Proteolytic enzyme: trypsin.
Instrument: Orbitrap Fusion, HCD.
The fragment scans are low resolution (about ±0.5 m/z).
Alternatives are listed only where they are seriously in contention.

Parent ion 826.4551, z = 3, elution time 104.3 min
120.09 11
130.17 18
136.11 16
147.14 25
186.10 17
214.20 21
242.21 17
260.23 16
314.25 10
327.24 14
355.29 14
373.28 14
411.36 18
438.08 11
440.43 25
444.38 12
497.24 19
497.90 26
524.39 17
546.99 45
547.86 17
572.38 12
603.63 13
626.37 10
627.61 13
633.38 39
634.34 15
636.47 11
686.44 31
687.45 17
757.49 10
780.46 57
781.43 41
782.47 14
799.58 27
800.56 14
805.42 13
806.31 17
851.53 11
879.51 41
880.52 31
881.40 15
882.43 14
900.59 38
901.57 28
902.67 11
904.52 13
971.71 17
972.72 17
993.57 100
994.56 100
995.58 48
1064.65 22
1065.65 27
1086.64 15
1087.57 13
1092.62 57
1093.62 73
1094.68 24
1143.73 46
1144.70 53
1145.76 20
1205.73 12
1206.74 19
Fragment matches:
147.14 y1
260.23 y2
373.28 y3
444.38 y4
572.38 y5
686.44 y6
799.58 y7
900.59 y8
971.71 y9
1086.64 y10
1143.73 y11
636.47 y12++
355.29 b3
633.38 b5
780.46 b6
879.51 b7
440.43 b7++
993.57 b8
497.24 b8++
1092.62 b9
546.99 b9++
1205.73 b10
603.63 b10++
130.17 y1-NH3
242.21 y2-H2O
327.24 a3
851.53 a7
1064.65 a9
120.09 imm. F
136.11 imm. Y
634.34 b5 13C
687.45 y6 13C
800.56 y7 13C
901.57 y8 13C
1087.57 y10 13C
Interpretation: RVVYDFVNVIQGDATLNQALIK as its M+1 isotope (80%)
Observed mass: 2476.343 Da (M+1 peak)